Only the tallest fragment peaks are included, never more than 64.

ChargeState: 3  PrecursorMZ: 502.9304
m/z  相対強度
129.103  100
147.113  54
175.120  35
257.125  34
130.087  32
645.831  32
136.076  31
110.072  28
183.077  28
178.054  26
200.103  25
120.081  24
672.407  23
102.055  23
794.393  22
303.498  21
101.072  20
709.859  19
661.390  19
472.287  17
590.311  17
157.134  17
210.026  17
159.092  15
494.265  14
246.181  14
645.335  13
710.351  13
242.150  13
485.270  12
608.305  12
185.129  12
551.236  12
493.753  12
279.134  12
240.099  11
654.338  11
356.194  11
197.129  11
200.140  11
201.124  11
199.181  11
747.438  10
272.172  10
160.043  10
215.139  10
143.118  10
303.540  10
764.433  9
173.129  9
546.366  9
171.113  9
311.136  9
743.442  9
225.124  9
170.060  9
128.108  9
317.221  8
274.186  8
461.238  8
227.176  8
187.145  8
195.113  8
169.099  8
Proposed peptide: AQQGTVKWFNAEK
Conf.: secure
Formula: C68H103N19O20
Monoisotopic mass: 1505.7627 Da
Precursor error: +4.4 ppm
Intensity explained: 43%
Protein: Cold-shock protein (KB449_26725, A0ABT6TNZ9)
Precursor neutral mass: 1505.769 Da
Order not shown by the fragments: A1-Q2, G4-K7, N10-E12
Annotation: 101.072 = imm(Q) | 102.055 = imm(E) | 120.081 = imm(F) | 129.103 = y1-H2O | 130.087 = y1-NH3 | 147.113 = y1 | 159.092 = imm(W) | 183.077 = b2-NH3 | 200.103 = b2 | 311.136 = b3-NH3 | 461.238 = y4 | 590.311 = y10^2 | 608.305 = y5 | 645.335 = y11-H2O^2 | 645.831 = y11-NH3^2 | 654.338 = y11^2 | 709.859 = y12-NH3^2 | 794.393 = y6

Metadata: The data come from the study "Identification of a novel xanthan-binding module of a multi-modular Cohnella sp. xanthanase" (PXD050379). The sample comes from Cohnella sp. A xanthan-degrading Cohnella sp. isolate from spoiled food thickener was grown on LB, glucose mineral medium or xanthan mineral medium. Culture supernatant secretomes (three biological replicates per medium) were compared by label-free proteomics to find xanthan-induced enzymes, leading to the xanthanase CspXan9 and its novel CBM66 xanthan-binding module. Peptides were generated by digestion with trypsin. Which instrument and fragmentation? Q Exactive HF and HCD.